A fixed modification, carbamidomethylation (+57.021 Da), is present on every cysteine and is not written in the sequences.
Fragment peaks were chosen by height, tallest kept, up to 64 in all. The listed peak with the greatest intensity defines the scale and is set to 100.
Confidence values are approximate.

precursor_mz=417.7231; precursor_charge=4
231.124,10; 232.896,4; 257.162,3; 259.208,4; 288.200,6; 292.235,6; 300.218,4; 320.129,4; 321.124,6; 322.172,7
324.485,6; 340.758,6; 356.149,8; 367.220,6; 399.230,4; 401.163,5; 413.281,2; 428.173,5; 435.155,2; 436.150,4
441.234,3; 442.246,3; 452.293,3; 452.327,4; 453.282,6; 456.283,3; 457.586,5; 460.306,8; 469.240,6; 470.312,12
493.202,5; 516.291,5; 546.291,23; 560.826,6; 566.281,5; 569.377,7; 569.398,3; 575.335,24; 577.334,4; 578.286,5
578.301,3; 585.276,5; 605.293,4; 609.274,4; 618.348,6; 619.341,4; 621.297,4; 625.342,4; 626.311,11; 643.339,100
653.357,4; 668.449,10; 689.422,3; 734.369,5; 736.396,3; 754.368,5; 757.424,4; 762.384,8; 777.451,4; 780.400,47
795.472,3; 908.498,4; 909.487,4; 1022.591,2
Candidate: FGDIDVLKHPEELR (99%)
Elemental formula: C75H118N20O23
Theoretical neutral mass: 1666.8679 Da
Mass error: -2.7 ppm
Explained intensity: 49%
Bond coverage: 9 of 13
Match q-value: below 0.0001
Annotation: {"288.20": "y(2)", "320.13": "b(3)", "322.17": "y(5)^2", "399.23": "y(3)-H2O", "401.16": "int. GDID", "456.28": "int. DVLK", "493.20": "int. HPEE", "546.29": "y(4)", "560.83": "y(9)^2", "618.35": "y(10)^2", "625.34": "y(5)-H2O", "626.31": "b(11)^2", "643.34": "y(5)", "762.38": "y(6)-H2O", "780.40": "y(6)", "908.50": "y(7)"}

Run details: Species: Caulobacter vibrioides NA1000. Conditions of this sample: strain: NA1000; material: whole cells. Proteins were digested with trypsin. The instrument in this experiment was timsTOF Pro.